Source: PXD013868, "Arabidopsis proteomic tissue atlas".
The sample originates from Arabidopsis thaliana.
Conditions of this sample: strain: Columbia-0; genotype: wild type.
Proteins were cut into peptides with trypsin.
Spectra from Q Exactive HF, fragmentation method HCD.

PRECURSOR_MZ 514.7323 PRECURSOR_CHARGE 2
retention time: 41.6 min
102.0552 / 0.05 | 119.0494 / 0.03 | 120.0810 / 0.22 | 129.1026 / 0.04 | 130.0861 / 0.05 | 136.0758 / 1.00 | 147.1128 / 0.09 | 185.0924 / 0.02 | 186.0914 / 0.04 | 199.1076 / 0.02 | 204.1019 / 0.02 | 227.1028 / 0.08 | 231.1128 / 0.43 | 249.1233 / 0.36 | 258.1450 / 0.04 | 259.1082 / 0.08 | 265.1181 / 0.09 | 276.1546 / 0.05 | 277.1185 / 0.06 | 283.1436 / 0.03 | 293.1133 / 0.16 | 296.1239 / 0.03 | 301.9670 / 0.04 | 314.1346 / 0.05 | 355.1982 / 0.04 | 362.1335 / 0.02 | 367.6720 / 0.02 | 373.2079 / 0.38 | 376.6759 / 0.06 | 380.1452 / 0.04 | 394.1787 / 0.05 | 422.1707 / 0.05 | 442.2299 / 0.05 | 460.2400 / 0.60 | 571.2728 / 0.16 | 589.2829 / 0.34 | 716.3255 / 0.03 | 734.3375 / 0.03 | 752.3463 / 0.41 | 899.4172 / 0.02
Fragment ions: 136.0758 Y immonium | 460.2400 y4 | 752.3463 y6 | 373.2079 y3 | 249.1233 a2 | 589.2829 y5 | 120.0810 F immonium | 571.2728 y5-H2O | 293.1133 int(YE) | 265.1181 int(YE-CO) | 147.1128 y1 | 259.1082 b2-H2O | 227.1028 int(PE) | 277.1185 b2 | 376.6759 y6 2+ | 442.2299 y4-H2O | 314.1346 int(ESP) | 422.1707 b3-H2O | 102.0552 a1 | 276.1546 y2 | 130.0861 y1-NH3 | 129.1026 y1-H2O | 380.1452 int(YES) | 355.1982 y3-H2O | 258.1450 y2-H2O | 296.1239 int(ESP-H2O) | 734.3375 y6-H2O | 185.0924 int(SP) | 199.1076 int(PE-CO) | 367.6720 y6-H2O 2+ | 899.4172 y7 | 362.1335 int(YES-H2O)
Top hit: EFYESPEK (0.99)
PTMs: none; Chemical formula: C47H65N9O17; Cleavages seen: 7 of 7; Residues the ladder does not order: none